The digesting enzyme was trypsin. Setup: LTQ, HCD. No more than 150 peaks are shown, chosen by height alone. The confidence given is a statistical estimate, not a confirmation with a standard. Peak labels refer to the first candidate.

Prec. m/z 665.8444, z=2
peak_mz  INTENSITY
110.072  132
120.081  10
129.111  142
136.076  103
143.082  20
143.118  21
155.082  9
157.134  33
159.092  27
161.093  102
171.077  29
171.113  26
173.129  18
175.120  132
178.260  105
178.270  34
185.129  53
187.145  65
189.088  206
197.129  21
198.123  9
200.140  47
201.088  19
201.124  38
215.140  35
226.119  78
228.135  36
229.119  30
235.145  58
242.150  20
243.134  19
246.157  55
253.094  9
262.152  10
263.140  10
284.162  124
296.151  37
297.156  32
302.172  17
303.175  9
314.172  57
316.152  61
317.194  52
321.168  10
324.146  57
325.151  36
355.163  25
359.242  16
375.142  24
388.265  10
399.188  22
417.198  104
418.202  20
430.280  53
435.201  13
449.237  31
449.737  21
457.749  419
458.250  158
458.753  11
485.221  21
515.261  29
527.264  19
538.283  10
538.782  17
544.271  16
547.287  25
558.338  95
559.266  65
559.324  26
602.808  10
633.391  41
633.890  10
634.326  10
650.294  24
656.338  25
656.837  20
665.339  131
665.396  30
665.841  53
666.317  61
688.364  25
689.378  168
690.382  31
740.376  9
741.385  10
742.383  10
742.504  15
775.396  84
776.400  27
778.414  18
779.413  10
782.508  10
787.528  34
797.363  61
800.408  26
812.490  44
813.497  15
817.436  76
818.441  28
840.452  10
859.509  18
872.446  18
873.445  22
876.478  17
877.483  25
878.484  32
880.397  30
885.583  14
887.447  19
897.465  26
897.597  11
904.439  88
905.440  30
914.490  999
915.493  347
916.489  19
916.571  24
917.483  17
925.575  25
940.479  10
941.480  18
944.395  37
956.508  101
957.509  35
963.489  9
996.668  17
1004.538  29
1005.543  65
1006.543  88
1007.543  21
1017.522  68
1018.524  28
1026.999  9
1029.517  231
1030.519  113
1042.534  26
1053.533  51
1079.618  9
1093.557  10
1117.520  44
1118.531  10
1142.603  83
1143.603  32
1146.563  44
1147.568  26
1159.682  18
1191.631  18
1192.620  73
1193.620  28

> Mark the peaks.
y1 175.120, y2 246.157, y3 317.194, y4 430.280, y5 558.338, y6 689.378, y7 817.436, y8 914.490, y8++ 457.749, y9 1029.517, y9++ 515.261, y10 1142.603, b2 189.088, b3 302.172, b4 417.198, y7-NH3 800.408, y8-NH3 897.465, y8-NH3++ 449.237, b2-H2O 171.077, b3-H2O 284.162, b4-H2O 399.188, a2 161.093, parent++ 665.841, int(AA) 143.082, int(LA-CO) 157.134, int(SL-CO) 173.129, int(LA) 185.129, int(PQ-CO) 198.123, int(SL) 201.124, int(PQ) 226.119, int(LD) 229.119, int(QL) 242.150, int(SLD) 316.152, int(PQMQ) 485.221, b4 M+1 418.202, y8-NH3++ M+1 449.737, y8++ M+1 458.250, y8++ M+2 458.753, y6 M+1 690.382, y7 M+1 818.441, y8 M+1 915.493, y8 M+2 916.489, y9 M+1 1030.519, y10 M+1 1143.603

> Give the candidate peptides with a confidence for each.
TSLDPQMQLAAR 99%

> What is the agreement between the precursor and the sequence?
Compared with the calculated m/z (665.8428), the error amounts to +2.4 ppm.

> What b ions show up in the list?
b2, b3 and b4.